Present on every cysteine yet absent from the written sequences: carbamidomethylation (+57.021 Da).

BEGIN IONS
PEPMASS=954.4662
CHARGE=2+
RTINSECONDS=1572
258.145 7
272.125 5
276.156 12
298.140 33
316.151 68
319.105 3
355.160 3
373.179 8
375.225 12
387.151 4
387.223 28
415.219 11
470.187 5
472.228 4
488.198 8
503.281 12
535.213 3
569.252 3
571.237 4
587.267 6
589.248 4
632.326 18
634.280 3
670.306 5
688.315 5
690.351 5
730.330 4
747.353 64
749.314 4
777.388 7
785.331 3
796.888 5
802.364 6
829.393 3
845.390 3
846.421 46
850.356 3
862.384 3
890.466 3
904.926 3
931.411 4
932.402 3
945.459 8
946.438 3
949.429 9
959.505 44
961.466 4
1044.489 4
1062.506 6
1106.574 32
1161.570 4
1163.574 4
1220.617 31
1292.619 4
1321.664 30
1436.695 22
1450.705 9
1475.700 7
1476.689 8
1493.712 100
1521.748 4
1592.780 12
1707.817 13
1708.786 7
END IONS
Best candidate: VTDVGDTNFLVDEQVEK (almost certain)
Theoretical neutral mass: 1906.9160 Da
Error: +1.0 ppm
Share of listed intensity explained: 86%
Bonds covered: 15 of 16
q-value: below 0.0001
Protein: DNA-directed RNA polymerase subunit beta' (rpoC, Q1D7U2)
Marked peaks: y2-H2O at 258.15 | int(DVG) at 272.13 | y2 at 276.16 | b3-H2O at 298.14 | b3 at 316.15 | y3 at 375.23 | int(DVGD) at 387.15 | a4 at 387.22 | b4 at 415.22 | y4 at 503.28 | b6-H2O at 569.25 | b6 at 587.27 | y5 at 632.33 | b7-H2O at 670.31 | b7 at 688.32 | y6-NH3 at 730.33 | y6 at 747.35 | b8-NH3 at 785.33 | y14(2+) at 796.89 | b8 at 802.36 | y7-NH3 at 829.39 | y7 at 846.42 | y16(2+) at 904.93 | b9-H2O at 931.41 | b9-NH3 at 932.40 | parent-H2O(2+) at 945.46 | b9 at 949.43 | y8 at 959.51 | b10 at 1062.51 | y9 at 1106.57 | b11 at 1161.57 | y10 at 1220.62 | y11 at 1321.66 | y12 at 1436.70 | y13-H2O at 1475.70 | y13-NH3 at 1476.69 | y13 at 1493.71 | y14 at 1592.78 | y15 at 1707.82

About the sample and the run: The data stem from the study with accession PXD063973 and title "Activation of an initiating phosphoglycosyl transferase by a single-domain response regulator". The sample analysed here came from Myxococcus xanthus DK 1622. The sample: strain: DK1622 background; material: cells. Digested with trypsin. Note that the data were acquired on Orbitrap Exploris 480 with HCD fragmentation.